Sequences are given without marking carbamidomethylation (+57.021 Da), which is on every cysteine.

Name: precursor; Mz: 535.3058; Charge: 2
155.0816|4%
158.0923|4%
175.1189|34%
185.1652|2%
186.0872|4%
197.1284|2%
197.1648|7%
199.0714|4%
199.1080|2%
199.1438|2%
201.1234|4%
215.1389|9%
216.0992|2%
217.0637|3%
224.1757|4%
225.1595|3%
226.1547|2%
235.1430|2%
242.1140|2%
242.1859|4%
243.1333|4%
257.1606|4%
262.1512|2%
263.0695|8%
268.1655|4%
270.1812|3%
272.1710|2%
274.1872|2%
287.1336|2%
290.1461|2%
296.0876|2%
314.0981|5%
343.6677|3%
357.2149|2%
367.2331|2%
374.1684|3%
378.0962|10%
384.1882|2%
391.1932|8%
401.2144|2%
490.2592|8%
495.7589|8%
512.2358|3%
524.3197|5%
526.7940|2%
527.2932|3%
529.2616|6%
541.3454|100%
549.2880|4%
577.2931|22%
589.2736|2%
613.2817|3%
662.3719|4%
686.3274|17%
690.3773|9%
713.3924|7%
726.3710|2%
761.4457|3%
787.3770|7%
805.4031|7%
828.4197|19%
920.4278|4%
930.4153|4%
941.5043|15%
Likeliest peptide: KLDGDPGLVR - 99%
Mods: none
Formula: C46H80N14O15
Error: +4.0 ppm
Bonds covered: 6 of 9
Source protein: Replication protein, putative (SPOA0303, Q5LKS6)
Neutral mass: 1068.597 Da
Residues whose order the peaks leave open: G4-D5, P6-L8
Ion assignments: y1 175.1189 | y2 274.1872 | y5 541.3454 | y7 713.3924 | y8 828.4197 | y9 941.5043 | b2 242.1859 | b3 357.2149 | b5 529.2616 | y1-NH3 158.0923 | y2-NH3 257.1606 | y5-NH3 524.3197 | b2-H2O 224.1757 | b2-NH3 225.1595 | b5-NH3 512.2358 | prec-NH3++ 526.7940 | int(PG) 155.0816 | int(PGL) 268.1655 | int(GLV) 270.1812 | int(PGLV) 367.2331 | prec-NH3++ M+1 527.2932
Likely also present: GGAVTPGMPER [z=2] - b3 186.0872 | y3 401.2144 | y5 589.2736 | y6 686.3274 | y7 787.3770

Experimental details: Organisms in this study: Alteromonas macleodii and Ruegeria pomeroyi DSS-3. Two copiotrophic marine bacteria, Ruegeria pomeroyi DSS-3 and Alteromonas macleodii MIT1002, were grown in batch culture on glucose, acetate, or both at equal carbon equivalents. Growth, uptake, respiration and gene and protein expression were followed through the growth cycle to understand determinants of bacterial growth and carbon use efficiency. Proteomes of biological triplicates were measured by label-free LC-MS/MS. Sample details: strain: DSS-3; material: cells; medium: glucose + acetate. Proteins were digested with trypsin. The instrument in this experiment was Orbitrap Fusion.